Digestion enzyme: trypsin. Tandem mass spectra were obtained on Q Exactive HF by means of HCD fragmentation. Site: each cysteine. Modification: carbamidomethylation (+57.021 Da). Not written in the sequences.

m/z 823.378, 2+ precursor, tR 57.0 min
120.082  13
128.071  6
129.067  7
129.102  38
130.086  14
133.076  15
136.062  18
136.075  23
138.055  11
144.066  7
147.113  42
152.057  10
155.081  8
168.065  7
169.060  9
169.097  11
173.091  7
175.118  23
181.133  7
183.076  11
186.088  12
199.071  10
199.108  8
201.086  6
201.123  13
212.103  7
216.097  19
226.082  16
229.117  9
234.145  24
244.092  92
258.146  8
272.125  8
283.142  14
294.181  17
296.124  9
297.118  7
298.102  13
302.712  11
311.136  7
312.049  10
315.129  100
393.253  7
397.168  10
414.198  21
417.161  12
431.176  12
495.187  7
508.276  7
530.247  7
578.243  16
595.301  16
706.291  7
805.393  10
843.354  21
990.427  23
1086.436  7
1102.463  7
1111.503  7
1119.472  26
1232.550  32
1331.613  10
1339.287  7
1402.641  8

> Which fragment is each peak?
y_1+ +K: 147.11
y_2+ +S: 234.15
y_5+ +NDD: 578.24
y_6+ +Q: 706.29
y_7+ +H: 843.35
y_8+ +F: 990.43
y_9+ +E: 1119.47
y_10+ +L: 1232.55
y_11+ +V: 1331.61
y_12+ +A: 1402.64
b_2+ +NE: 244.09
b_3+ +A: 315.13
b_4+ +V: 414.20
y_1-H2O+: 129.10
y_1-NH3+: 130.09
b_2-H2O+: 226.08
b_3-H2O+: 297.12
b_3-NH3+: 298.10
b_4-NH3+: 397.17
a_2+: 216.10
int. EA-CO: 173.09
int. EA-H2O: 183.08
int. EA: 201.09
F immonium: 120.08

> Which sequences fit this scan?
NEAVLEFHQNDDSK
Probability: 0.99

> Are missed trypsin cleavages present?
There are none.

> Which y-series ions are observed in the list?
y1, y2, y5, y6, y7, y8, y9, y10, y11 and y12.